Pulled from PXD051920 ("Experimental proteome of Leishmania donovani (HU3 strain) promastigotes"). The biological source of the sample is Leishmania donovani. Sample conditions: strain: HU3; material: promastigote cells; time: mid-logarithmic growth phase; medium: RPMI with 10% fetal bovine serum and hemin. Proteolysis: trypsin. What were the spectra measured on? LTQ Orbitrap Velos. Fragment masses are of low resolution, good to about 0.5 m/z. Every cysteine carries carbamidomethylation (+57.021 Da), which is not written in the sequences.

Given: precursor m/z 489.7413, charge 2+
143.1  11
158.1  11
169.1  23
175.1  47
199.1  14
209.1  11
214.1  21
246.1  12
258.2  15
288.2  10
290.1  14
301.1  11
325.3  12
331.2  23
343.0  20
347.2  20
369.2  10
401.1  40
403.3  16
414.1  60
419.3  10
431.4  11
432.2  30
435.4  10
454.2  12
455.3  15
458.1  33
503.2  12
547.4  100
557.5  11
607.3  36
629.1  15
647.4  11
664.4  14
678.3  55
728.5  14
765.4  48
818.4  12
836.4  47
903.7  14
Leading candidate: AAASMAETAR
Match confidence: very strong
Elemental formula: C38H67N13O15S; Precursor mass error: +8.2 ppm; Backbone bonds with an ion: 9 of 9; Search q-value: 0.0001; Protein match: Long-chain-fatty-acid-CoA ligase, putative (LDBPK_010510, A0A451EJA5); Species: Leishmania donovani
Explained peaks: y5 (547.4); b5-H2O (414.1); y6 (678.3); y7 (765.4); y1 (175.1); y8 (836.4); b5 (432.2); b3 (214.1); y3 (347.2); y2 (246.1); b6 (503.2); y9++ (454.2); b4 (301.1); b2 (143.1); y1-NH3 (158.1)